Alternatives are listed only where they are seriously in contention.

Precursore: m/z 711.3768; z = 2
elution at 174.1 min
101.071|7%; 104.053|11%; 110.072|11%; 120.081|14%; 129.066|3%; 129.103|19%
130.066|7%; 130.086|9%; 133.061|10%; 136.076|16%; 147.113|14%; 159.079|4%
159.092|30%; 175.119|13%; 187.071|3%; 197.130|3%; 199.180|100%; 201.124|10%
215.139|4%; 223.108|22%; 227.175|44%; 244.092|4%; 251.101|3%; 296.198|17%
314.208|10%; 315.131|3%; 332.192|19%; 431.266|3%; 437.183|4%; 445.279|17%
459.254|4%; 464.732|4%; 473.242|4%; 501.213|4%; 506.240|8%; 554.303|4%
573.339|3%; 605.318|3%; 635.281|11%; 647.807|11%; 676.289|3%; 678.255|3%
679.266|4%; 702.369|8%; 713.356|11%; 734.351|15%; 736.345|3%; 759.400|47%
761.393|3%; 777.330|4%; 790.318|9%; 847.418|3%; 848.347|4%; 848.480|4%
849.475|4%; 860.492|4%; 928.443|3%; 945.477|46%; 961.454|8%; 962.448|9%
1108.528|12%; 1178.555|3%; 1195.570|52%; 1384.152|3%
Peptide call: LISYWGEQIGQK
P(correct): 99%
Alternative assignments: none in contention
Modifications: none
Calculated mass: 1420.7351 Da
Precursor mass error: +2.8 ppm
Intensity explained: 71%
Bonds covered: 9 of 11
Neutral mass: 1420.739 Da
Order taken from the database: G10-Q11
Peak identities: 101.071 (imm. Q); 129.103 (y1-H2O); 130.086 (y1-NH3); 136.076 (imm. Y); 147.113 (y1); 159.092 (imm. W); 187.071 (internal-GE); 199.180 (a2); 201.124 (internal-IS); 223.108 (internal-SY-CO); 227.175 (b2); 251.101 (internal-SY); 296.198 (b3-H2O); 314.208 (b3); 315.131 (internal-GEQ); 332.192 (y3); 437.183 (internal-SYW); 445.279 (y4); 459.254 (b4-H2O); 464.732 (y8-NH3^2); 473.242 (y8^2); 573.339 (y5); 702.369 (y6); 759.400 (y7); 928.443 (y8-NH3); 945.477 (y8); 1108.528 (y9); 1178.555 (y10-NH3); 1195.570 (y10)

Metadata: The sample comes from Homo sapiens. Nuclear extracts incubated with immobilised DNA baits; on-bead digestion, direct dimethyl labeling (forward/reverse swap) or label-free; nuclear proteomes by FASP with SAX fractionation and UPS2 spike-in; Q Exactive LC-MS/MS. Sample details: material: peripheral blood mononuclear cell nuclear extract; treatment: none (nuclear proteome); extract: nuclear extract, FASP digest; method: label-free, SAX fractionation; fraction: SAX pH 8. Fragmentation mode: HCD.